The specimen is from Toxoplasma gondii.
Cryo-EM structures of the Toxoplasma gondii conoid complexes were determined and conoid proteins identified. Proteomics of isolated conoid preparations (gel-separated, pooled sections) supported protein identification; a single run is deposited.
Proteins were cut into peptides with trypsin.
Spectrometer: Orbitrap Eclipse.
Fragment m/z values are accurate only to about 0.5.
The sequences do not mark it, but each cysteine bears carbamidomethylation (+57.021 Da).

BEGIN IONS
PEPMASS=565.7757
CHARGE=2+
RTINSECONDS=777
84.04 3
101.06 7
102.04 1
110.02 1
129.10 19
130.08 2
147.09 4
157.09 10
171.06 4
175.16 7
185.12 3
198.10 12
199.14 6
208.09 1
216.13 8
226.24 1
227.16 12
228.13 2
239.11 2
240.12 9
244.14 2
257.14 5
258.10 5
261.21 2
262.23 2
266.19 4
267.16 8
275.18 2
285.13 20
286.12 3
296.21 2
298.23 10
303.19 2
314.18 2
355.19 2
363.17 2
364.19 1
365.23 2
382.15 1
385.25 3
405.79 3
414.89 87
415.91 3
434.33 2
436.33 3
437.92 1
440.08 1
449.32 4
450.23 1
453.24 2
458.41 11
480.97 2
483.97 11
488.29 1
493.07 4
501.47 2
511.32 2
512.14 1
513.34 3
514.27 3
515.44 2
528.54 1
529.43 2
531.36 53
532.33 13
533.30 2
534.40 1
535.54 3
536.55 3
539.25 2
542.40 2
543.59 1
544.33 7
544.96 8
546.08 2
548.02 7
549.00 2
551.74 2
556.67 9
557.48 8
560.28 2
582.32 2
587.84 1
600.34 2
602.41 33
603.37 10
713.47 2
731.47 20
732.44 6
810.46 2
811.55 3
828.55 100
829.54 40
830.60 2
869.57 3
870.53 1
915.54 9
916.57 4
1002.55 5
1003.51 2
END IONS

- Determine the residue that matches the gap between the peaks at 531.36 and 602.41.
  The residue matching the gap of 71.05 is alanine (A), residue mass 71.04.

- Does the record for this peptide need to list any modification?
  No, there is none to report.

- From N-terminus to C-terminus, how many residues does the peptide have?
  12 residues.

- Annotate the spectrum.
  175.16 y1; 531.36 y5; 602.41 y6; 731.47 y7; 828.55 y8; 414.89 y8^2; 915.54 y9; 458.41 y9^2; 1002.55 y10; 129.10 b2; 216.13 b3; 303.19 b4; 600.34 b7; 869.57 b10; 157.09 y1-H2O; 244.14 y2-H2O; 513.34 y5-H2O; 514.27 y5-NH3; 810.46 y8-H2O; 811.55 y8-NH3; 198.10 b3-H2O; 285.13 b4-H2O; 511.32 b6-H2O; 582.32 b7-H2O; 101.06 a2; 275.18 a4; 556.67 precursor-H2O^2; 532.33 y5 iso1; 603.37 y6 iso1; 732.44 y7 iso1; 829.54 y8 iso1; 870.53 b10 iso1; 916.57 y9 iso1; 1003.51 y10 iso1

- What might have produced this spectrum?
  GASSPEAPATSR
Match confidence: near certain
Next best: n/a

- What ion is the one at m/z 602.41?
  The ion y6 accounts for m/z 602.41: the last 6 residues (APATSR), charge 1+.